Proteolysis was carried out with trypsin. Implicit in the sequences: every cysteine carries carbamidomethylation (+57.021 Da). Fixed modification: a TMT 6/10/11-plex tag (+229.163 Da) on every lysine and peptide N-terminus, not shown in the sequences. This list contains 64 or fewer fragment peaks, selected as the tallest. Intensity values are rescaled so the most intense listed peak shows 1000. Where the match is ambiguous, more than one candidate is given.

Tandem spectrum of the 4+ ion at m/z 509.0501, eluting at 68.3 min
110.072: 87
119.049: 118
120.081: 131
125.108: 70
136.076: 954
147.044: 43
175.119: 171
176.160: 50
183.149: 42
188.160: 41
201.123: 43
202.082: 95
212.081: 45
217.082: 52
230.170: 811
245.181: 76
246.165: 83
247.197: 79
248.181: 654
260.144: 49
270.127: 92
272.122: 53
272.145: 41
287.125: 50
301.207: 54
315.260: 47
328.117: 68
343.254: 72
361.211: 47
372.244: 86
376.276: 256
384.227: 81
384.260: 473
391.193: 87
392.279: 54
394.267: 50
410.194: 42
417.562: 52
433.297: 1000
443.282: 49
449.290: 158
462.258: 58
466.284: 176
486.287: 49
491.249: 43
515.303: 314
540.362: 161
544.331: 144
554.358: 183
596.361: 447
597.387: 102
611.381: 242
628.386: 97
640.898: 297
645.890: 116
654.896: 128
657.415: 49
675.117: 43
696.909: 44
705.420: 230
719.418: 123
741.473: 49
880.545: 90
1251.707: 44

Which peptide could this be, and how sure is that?
LGDILRPLNSEYGK
Conf.: 0.99
Competing matches: none in contention

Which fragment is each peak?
[(376.276, "y1"), (433.297, "y2"), (596.361, "y3"), (343.254, "b1"), (515.303, "b3"), (628.386, "b4"), (741.473, "b5"), (449.290, "b6²⁺"), (554.358, "b8²⁺"), (611.381, "b9²⁺"), (654.896, "b10²⁺"), (719.418, "b11²⁺"), (880.545, "b6-NH3"), (645.890, "b10-H2O²⁺"), (315.260, "a1"), (202.082, "NS internal"), (217.082, "SE internal"), (136.076, "Y immonium"), (230.170, "intact tag")]

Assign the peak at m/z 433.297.
The peak at m/z 433.297 comes from y2, that is, the last 2 residues (GK), charge 1+.

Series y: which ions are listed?
y1, y2 and y3.